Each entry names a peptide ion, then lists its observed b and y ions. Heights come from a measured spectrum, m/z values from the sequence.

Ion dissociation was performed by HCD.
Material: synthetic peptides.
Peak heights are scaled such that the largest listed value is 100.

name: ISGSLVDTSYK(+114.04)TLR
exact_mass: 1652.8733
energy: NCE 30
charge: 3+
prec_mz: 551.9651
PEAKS
1097.5586(100) y_8
201.1234(37) b_2
881.4839(36) y_6
982.5316(36) y_7
1196.6270(35) y_9
794.4519(30) y_5
631.3886(25) y_4
345.1768(24) b_4
389.2507(24) y_3
770.9019(21) y_13^2
175.1190(15) y_1
598.8171(14) y_9^2
258.1448(13) b_3
727.3859(12) y_12^2
655.3591(9) y_10^2
288.2030(7) y_2
491.7694(7) y_7^2
549.2829(7) y_8^2
397.7296(6) y_5^2
441.2456(6) y_6^2
698.8752(5) y_11^2
672.3563(4) b_7
458.2609(3) b_5
//

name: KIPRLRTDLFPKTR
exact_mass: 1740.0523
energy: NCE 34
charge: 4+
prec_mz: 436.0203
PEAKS
490.8036(100) b_8^2
501.3144(87) y_4
500.6317(45) y_12^3
404.2616(38) y_3
251.1608(37) y_4^2
276.1666(30) y_2
547.3456(29) b_9^2
175.1190(22) y_1
620.8799(18) b_10^2
538.3264(17) y_13^3
327.5382(12) b_8^3
761.4669(4) y_6
324.6950(3) y_5^2
365.2328(3) b_9^3
648.3828(3) y_5
242.1863(2) b_2
381.2371(2) y_6^2
623.8669(2) y_10^2
382.7663(1) b_6^2
433.2902(1) b_7^2
468.2808(1) y_11^3
//

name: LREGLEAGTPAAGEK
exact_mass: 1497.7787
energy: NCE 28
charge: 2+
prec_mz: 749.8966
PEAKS
572.3038(100) y_6
927.4894(96) b_9
1352.6804(61) b_14
333.1768(60) y_3
147.1128(49) y_1
1166.6165(49) b_12
1095.5793(40) b_11
404.2140(36) y_4
1223.6378(35) b_13
698.3832(26) b_6
801.4101(26) y_9
769.4203(19) b_7
730.3730(17) y_8
1229.6008(16) y_13
276.1554(14) y_2
930.4527(14) y_10
826.4418(13) b_8
548.2933(7) b_11^2
464.2484(6) b_9^2
693.3546(6) y_14^2
612.3226(5) b_13^2
673.3515(5) y_7
676.8439(5) b_14^2
399.2350(4) b_3
//

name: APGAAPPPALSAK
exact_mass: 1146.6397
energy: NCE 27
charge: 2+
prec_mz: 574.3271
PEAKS
780.4614(100) y_8
368.1928(44) b_5
297.1557(35) b_4
538.8086(26) y_12^2
851.4985(22) y_9
226.1186(16) b_3
979.5571(15) y_11
390.7343(12) y_8^2
683.4086(9) y_7
169.0972(6) b_2
922.5356(3) y_10
147.1128(2) y_1
305.1819(2) y_3
586.3559(2) y_6
426.2529(1) y_9^2
465.2456(1) b_6
//

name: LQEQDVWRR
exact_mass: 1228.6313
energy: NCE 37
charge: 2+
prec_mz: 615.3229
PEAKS
175.1190(100) y_1
242.1499(72) b_2
308.6875(65) y_4^2
430.2303(43) y_6^2
616.3678(39) y_4
558.7809(30) y_8^2
371.1925(19) b_3
494.7516(18) y_7^2
988.4959(17) y_7
1055.5269(14) b_8
614.2780(10) b_5
366.2010(9) y_5^2
517.2994(9) y_3
731.3947(9) y_5
859.4533(7) y_6
331.2201(5) y_2
713.3464(4) b_6
499.2511(2) b_4
899.4258(1) b_7
1116.5544(1) y_8
//

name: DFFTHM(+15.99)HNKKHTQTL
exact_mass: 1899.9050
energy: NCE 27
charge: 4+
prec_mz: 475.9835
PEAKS
546.9438(100) y_13^3
497.9210(19) y_12^3
590.6107(19) b_14^3
263.1026(18) b_2
132.1019(14) y_1
418.5522(12) y_10^3
233.1496(11) y_2
464.2385(8) y_11^3
595.9666(8) y_14^3
695.8541(8) y_11^2
627.3246(7) y_10^2
746.3779(6) y_12^2
556.9282(3) b_13^3
//

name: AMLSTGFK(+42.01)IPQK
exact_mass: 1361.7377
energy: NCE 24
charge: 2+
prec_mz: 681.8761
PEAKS
372.2242(100) y_3
1047.5834(73) y_9
859.5036(61) y_7
203.0849(57) b_2
960.5513(43) y_8
316.1689(28) b_3
802.4822(23) y_6
580.8373(22) y_10^2
1160.6674(22) y_10
991.5281(20) b_9
655.4138(19) y_5
485.3082(17) y_4
403.2010(12) b_4
480.7793(9) y_8^2
878.4440(9) b_8
524.2953(6) y_9^2
147.1128(5) y_1
275.1714(3) y_2
504.2487(3) b_5
561.2701(3) b_6
646.3575(3) y_11^2
708.3385(3) b_7
1088.5809(2) b_10
1216.6394(2) b_11
//

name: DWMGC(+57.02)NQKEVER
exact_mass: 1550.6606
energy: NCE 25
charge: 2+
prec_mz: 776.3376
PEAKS
718.8241(100) y_11^2
625.7844(91) y_10^2
302.1135(53) b_2
560.2642(46) y_9^2
1119.5211(45) y_9
1250.5616(19) y_10
175.1190(17) y_1
532.2725(16) y_4
403.2299(15) y_3
902.4690(15) y_7
660.3675(11) y_5
1062.4996(10) y_8
304.1616(9) y_2
433.1540(8) b_3
531.7535(8) y_8^2
788.4261(8) y_6
1377.5562(8) b_11
1149.4452(7) b_9
490.1755(5) b_4
1248.5135(5) b_10
650.2061(3) b_5
892.3076(3) b_7
764.2491(2) b_6
1020.4026(2) b_8
//

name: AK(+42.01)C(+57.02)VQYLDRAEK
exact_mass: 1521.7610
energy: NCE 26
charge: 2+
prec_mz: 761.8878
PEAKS
1281.6256(100) y_10
242.1499(86) b_2
641.3165(62) y_10^2
1022.5266(58) y_8
894.4680(54) y_7
1121.5950(46) y_9
402.1806(44) b_3
503.2936(40) y_4
1376.6627(36) b_11
726.3692(35) y_11^2
147.1128(29) y_1
618.3206(27) y_5
731.4046(24) y_6
276.1554(20) y_2
501.2490(15) b_4
688.8350(13) b_11^2
792.3709(13) b_6
629.3076(12) b_5
905.4550(12) b_7
624.3137(10) b_10^2
1020.4819(10) b_8
1247.6201(10) b_10
347.1925(9) y_3
1176.5830(5) b_9
588.7952(4) b_9^2
//

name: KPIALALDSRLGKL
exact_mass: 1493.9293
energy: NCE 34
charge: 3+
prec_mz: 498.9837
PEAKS
337.2214(100) y_6^2
788.4625(47) y_7
673.4355(44) y_6
972.5837(44) y_9
132.1019(40) y_1
594.3973(39) b_6
1156.7048(34) y_11
523.3602(28) b_5
901.5466(28) y_8
410.2762(26) b_4
578.8561(26) y_11^2
683.9245(26) y_13^2
339.2391(21) b_3
226.1550(20) b_2
543.3375(20) y_10^2
486.7955(19) y_9^2
1085.6677(17) y_10
682.4246(14) b_13^2
822.5084(13) b_8
635.3981(11) y_12^2
451.2769(10) y_8^2
260.1969(9) y_2
618.3771(9) b_12^2
317.2183(7) y_3
394.7349(6) y_7^2
430.3024(5) y_4
533.3244(4) b_10^2
707.4814(4) b_7
1235.7471(4) b_12
586.4035(3) y_5
1269.7889(3) y_12
589.8664(1) b_11^2
//

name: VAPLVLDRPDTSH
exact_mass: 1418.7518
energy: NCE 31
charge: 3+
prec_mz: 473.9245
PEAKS
520.2620(100) y_9^2
576.8040(57) y_10^2
625.3304(51) y_11^2
156.0768(38) y_1
470.7278(33) y_8^2
171.1128(20) b_2
940.4483(15) y_8
1039.5167(11) y_9
344.1565(7) y_3
827.3642(7) y_7
414.1858(6) y_7^2
243.1088(5) y_2
356.6723(5) y_6^2
556.2361(5) y_5
660.8489(5) y_12^2
712.3373(4) y_6
1152.6007(3) y_10
381.2496(1) b_4
//

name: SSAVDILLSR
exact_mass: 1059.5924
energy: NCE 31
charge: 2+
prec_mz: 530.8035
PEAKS
716.4301(100) y_6
815.4985(41) y_7
488.3191(33) y_4
246.1084(30) b_3
601.4032(29) y_5
886.5356(29) y_8
375.2350(18) y_3
175.1190(17) y_1
175.0713(14) b_2
262.1510(12) y_2
345.1768(6) b_4
460.2038(6) b_5
686.3719(4) b_7
573.2878(3) b_6
973.5677(2) y_9
//

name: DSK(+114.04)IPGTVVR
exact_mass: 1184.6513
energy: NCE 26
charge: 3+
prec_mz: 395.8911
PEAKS
628.3777(100) y_6
314.6925(67) y_6^2
445.2041(51) b_3
531.3250(40) y_5
474.3035(15) y_4
558.2882(14) b_4
373.2558(13) y_3
274.1874(11) y_2
175.1190(6) y_1
203.0663(5) b_2
237.6554(2) y_4^2
741.4617(2) y_7
187.1315(1) y_3^2
492.3035(1) y_8^2
813.4101(1) b_7
//

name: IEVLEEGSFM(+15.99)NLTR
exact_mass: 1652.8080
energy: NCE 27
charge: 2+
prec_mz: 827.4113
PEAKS
243.1339(100) b_2
342.2024(80) b_3
1199.5361(79) y_10
941.4509(73) y_8
1070.4935(71) y_9
1312.6201(47) y_11
1411.6886(20) y_12
884.4294(19) y_7
797.3975(18) y_6
276.1666(15) y_2
455.2864(12) b_4
503.2936(11) y_4
600.2717(11) y_10^2
650.3290(11) y_5
706.3480(11) y_12^2
584.3290(9) b_5
656.8137(9) y_11^2
175.1190(7) y_1
389.2507(5) y_3
535.7504(4) y_9^2
713.3716(4) b_6
770.3931(2) b_7
770.8692(2) y_13^2
1378.6559(2) b_12
//